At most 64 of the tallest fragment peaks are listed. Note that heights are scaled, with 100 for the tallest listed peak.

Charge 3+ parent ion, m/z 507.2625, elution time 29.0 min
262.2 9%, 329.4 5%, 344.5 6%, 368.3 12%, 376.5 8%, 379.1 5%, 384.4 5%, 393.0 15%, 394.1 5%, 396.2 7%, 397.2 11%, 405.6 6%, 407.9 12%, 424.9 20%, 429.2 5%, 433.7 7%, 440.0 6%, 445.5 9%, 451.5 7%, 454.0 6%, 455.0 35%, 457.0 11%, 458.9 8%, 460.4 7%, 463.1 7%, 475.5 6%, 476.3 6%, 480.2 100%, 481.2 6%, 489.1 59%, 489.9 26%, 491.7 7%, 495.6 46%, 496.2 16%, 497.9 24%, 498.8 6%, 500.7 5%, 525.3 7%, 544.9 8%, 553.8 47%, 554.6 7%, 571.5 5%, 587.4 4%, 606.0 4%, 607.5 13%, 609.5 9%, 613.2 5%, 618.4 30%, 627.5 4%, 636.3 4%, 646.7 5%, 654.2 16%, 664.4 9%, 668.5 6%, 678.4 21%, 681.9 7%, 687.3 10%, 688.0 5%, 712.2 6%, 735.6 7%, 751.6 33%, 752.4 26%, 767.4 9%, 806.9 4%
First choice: QGVEEELAM(ox)LKEK
Probability correct: 99%
Elemental formula: C64H110N16O24S; Precursor mass error: +3.8 ppm; Explained intensity: 33%; Bonds covered: 6 of 12; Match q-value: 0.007; Taxon: Trypanosoma brucei; Measured neutral mass: 1518.766 Da
Labelled peaks: y6(2+) = 368.3; b7(2+) = 393.0; b4-H2O = 396.2; b4-NH3 = 397.2; y7(2+) = 424.9; y8(2+) = 489.1; y9-H2O(2+) = 544.9; y9(2+) = 553.8; y10-H2O(2+) = 609.5; y10(2+) = 618.4; b6-H2O = 654.2; y5 = 664.4; b12-H2O(2+) = 678.4; b12(2+) or y12-H2O(2+) = 687.3; y6 = 735.6

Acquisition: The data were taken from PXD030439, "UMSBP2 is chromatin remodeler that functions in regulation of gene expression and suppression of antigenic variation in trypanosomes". The sample derives from Trypanosoma brucei. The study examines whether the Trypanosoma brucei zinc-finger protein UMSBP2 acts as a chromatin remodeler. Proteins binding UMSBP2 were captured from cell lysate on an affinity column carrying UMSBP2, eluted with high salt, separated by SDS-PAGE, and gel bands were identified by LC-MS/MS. The sample was digested using trypsin. Acquisition: CID on LTQ Orbitrap. MS2 resolution: low (0.5 m/z tolerance).